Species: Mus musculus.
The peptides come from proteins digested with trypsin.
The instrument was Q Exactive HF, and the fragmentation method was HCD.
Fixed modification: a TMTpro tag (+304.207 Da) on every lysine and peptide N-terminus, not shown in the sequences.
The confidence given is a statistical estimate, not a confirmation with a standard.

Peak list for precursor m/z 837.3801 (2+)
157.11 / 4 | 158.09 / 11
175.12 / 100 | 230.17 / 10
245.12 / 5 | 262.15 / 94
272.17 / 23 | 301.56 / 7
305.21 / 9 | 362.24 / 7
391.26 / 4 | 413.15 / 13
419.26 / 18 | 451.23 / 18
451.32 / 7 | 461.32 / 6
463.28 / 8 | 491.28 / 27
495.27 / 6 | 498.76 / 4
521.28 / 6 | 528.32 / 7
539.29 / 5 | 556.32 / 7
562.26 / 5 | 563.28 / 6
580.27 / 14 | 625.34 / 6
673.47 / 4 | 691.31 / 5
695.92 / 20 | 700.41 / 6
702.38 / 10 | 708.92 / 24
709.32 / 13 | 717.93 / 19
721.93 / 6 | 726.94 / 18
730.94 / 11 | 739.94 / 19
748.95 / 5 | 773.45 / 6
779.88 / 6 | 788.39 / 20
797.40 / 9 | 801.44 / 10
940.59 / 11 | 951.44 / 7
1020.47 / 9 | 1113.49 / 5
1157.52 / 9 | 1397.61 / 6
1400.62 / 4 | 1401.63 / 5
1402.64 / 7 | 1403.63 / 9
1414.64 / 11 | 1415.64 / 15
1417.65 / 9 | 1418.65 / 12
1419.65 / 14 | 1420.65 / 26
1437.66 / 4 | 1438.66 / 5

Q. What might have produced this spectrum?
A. NHS(ph)LEEEFER (prob. 99%)

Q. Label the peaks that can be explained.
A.
y(1) 175.12
y(3) 451.23
y(4) 580.27
y(5) 709.32
y(7) 951.44
b(1) 419.26
b(2) 556.32
y(1)-H2O 157.11
y(1)-NH3 158.09
y(4)-H2O 562.26
y(5)-H2O 691.31
y(8)-H3PO4 1020.47
y(9)-H3PO4 1157.52
b(2)-NH3 539.29
b(3)-H3PO4 625.34
b(6)-H3PO4++ 498.76
b(7)-H3PO4++ 563.28
a(1) 391.26
a(2) 528.32
prec-H3PO4++ 788.39
cleaved tag 305.21

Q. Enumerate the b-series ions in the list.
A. b1 and b2.

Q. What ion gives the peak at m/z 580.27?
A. The signal at m/z 580.27 corresponds to y(4), namely the last 4 residues (EFER), charge 1+.

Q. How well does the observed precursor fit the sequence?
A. Referenced to the computed m/z of 837.3782, the error is +2.3 ppm.